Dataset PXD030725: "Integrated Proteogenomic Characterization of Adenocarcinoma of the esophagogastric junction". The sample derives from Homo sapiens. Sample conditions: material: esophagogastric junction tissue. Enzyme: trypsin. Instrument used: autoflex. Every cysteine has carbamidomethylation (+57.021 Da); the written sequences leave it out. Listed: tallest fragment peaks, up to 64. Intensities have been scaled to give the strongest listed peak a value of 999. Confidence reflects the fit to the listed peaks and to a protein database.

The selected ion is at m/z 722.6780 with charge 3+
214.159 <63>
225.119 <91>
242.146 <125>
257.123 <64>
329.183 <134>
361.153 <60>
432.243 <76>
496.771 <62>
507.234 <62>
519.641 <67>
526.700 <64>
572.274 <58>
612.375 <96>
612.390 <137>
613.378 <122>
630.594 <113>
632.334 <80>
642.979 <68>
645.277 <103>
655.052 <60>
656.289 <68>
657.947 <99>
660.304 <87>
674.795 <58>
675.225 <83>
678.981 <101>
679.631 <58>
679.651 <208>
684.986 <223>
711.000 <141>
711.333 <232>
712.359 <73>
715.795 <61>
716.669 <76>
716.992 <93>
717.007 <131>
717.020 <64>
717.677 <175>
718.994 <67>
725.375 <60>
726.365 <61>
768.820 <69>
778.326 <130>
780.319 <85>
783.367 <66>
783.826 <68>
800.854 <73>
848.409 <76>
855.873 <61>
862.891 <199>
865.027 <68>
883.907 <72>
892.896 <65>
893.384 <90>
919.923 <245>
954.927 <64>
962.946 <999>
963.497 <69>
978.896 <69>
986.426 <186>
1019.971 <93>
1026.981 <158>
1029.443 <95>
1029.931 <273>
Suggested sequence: LQSICDGERDENHPNLIR
Probability: 0.99
Close rivals: n/a
Modified residues: only the fixed ones; Calculated mass: 2165.0284 Da; Explained intensity: 38%; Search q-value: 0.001; Species: Homo sapiens; Measured neutral mass: 2165.012 Da; Peptide ends: one end was not made by the enzyme; Residues whose order the peaks leave open: C5-D6, G7-E8, R9-D10, N12-H13, P14-R18
Peak annotations: 214.159 is a2 | 225.119 is b2-NH3 | 242.146 is b2 | 329.183 is b3 | 361.153 is SIC internal | 432.243 is y7 2+ | 496.771 is y8 2+ | 612.390 is y5 | 632.334 is y10 2+ | 684.986 is y17 3+ | 716.669 is parent-H2O 3+ | 717.007 is parent-NH3 3+ | 725.375 is y12 2+ | 768.820 is b13-H2O 2+ | 862.891 is y14 2+ | 962.946 is y16 2+ | 1026.981 is y17 2+